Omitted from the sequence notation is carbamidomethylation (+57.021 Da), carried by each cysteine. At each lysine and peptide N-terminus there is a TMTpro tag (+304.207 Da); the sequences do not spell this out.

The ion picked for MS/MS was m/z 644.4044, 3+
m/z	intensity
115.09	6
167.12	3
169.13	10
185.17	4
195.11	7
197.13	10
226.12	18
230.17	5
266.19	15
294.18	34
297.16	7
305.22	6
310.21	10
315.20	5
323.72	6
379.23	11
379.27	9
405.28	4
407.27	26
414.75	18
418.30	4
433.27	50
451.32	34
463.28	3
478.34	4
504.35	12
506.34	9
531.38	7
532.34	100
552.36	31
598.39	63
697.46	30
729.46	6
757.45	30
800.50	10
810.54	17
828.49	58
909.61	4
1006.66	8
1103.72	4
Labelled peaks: y1 (451.32), y2 (598.39), y3 (697.46), y4 (810.54), y5 (909.61), y6 (1006.66), y7 (1103.72), y7²⁺ (552.36), b1 (433.27), b2 (532.34), b4 (757.45), b5 (828.49), a1 (405.28), a2 (504.35), a4 (729.46), a5 (800.50), PP-CO internal (167.12), VP-CO internal (169.13), PP internal (195.11), VP internal (197.13), PQ internal (226.12), PPV internal (294.18), PQA internal (297.16), PVL internal (310.21), PPVL internal (407.27), PPVLV internal (506.34), cleaved tag (305.22)
Call: QVPQAPPVLVFK 99%
PTMs: only the fixed ones
Calculated monoisotopic mass: 1930.1901 Da
Matched intensity: 86%
Backbone bonds with an ion: 10 of 11
Protein match: Aspartate aminotransferase, cytoplasmic (Got1, P05201)
Taxon: Mus musculus
Precursor neutral mass: 1930.191 Da
Stretches of unproven order: P3-Q4

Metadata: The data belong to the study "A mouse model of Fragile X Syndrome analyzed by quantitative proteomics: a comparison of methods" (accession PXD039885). The analysed material came from Mus musculus. The study compares seven quantitative proteomics strategies (label-free DDA, BoxCar, DIA, and several TMTpro methods including MS2, SPS-MS3, real-time search and complementary ion quantification) on cerebellum from wild type and Fmr1 knockout mice, a model of Fragile X Syndrome. Four biological replicates per genotype, each pooled from three mice, were prepared. In TMT runs all samples of both genotypes are multiplexed in one run. The sample: material: cerebellum; tmt mix: wild type and Fmr1 knockout. Protein cleavage by trypsin. Acquisition details: instrument Orbitrap Eclipse, fragmentation HCD.